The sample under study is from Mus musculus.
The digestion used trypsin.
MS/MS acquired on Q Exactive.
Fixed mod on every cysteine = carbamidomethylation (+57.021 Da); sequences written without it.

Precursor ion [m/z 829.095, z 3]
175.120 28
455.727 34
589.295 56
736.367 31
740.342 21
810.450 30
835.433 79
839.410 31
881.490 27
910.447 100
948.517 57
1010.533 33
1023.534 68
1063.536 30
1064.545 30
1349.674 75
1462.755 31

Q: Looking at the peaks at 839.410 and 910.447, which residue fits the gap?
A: The two peaks differ by 71.037; this matches alanine (A), residue mass 71.037.

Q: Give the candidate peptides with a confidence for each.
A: GHM(ox)LADVVAIIGTQDIVFGEIDR, 99%

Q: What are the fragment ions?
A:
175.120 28 y1
455.727 34 b9 2+
589.295 56 y5
736.367 31 y6
740.342 21 b7
810.450 30 ?
835.433 79 y7
839.410 31 b8
881.490 27 ?
910.447 100 b9
948.517 57 y8
1010.533 33 ?
1023.534 68 b10
1063.536 30 y9
1064.545 30 y9 isotope
1349.674 75 y12
1462.755 31 y13

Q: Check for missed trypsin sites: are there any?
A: It has none.

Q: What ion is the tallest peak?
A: m/z: 910.447 | Ion: b9 | Description: the first 9 residues (GHMLADVVA), charge 1+

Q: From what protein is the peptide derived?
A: NADH dehydrogenase [ubiquinone] iron-sulfur protein 2, mitochondrial (Ndufs2, Q91WD5), residues 441 to 463.